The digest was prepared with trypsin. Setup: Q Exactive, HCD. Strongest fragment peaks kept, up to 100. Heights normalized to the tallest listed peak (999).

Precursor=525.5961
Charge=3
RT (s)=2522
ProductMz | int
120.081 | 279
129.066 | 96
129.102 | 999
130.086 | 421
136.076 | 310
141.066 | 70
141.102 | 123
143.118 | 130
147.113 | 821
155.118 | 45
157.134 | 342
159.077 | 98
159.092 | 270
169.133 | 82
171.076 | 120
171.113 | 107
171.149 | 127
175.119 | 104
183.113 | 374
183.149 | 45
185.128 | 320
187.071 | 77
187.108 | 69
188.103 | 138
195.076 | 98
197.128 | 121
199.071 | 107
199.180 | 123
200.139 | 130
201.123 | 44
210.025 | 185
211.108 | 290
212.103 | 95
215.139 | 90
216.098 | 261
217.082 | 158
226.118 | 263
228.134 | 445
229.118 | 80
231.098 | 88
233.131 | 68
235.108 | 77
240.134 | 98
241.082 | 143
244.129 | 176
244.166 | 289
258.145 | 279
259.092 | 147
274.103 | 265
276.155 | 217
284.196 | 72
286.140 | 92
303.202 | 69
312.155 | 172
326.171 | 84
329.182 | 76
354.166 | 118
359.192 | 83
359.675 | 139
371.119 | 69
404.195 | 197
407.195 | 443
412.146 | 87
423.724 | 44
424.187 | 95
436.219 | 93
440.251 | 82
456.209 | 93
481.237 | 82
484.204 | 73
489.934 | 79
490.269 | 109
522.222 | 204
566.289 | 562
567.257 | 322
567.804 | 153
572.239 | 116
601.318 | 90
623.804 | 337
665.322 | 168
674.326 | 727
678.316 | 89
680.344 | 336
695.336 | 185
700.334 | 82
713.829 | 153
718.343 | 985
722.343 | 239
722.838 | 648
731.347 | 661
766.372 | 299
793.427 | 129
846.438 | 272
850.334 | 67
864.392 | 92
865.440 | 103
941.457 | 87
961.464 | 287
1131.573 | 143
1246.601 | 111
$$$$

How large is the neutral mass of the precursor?
Neutral mass = 3 × (m/z − 1.00728) = 1573.766 Da.

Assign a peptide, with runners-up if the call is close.
INTDGLDKPVDMEK, 0.99

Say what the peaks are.
y1-H2O (129.102); y1-NH3 (130.086); int(GL-CO) (143.118); y1 (147.113); int(PV-CO) (169.133); int(GL) (171.113); int(NT-CO) (188.103); int(PV) (197.128); int(TD-H2O) (199.071); a2 (200.139); int(LD-CO) (201.123); b2-NH3 (211.108); int(NT) (216.098); int(TD) (217.082); b2 (228.134); int(LD) (229.118); int(DK) (244.129); y2-H2O (258.145); int(TDG) (274.103); y2 (276.155); int(DGL) (286.140); b3-NH3 (312.155); b3 (329.182); y6++ (359.675); y3 (407.195); y7++ (423.724); int(DKPV) (440.251); y8++ (481.237); b5-NH3 (484.204); y4 (522.222); y10++ (566.289); int(PVDME) (572.239); y11++ (623.804); y12-H2O++ (665.322); y12++ (674.326); y6-H2O (700.334); y6 (718.343); y13-H2O++ (722.343); y13-NH3++ (722.838); y13++ (731.347); y7 (846.438); y8 (961.464); y10 (1131.573); y11 (1246.601)

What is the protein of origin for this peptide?
phosphoenolpyruvate carboxykinase (GTP) (PLOB_00004381, A0ABN8QBF0), residues 567 to 580.

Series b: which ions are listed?
b2 and b3.

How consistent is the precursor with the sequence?
The calculated value is m/z 525.5959, and the resulting error is +0.4 ppm.

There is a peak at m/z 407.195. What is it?
m/z: 407.195 | Ion: y3 | Description: the last 3 residues (MEK), charge 1+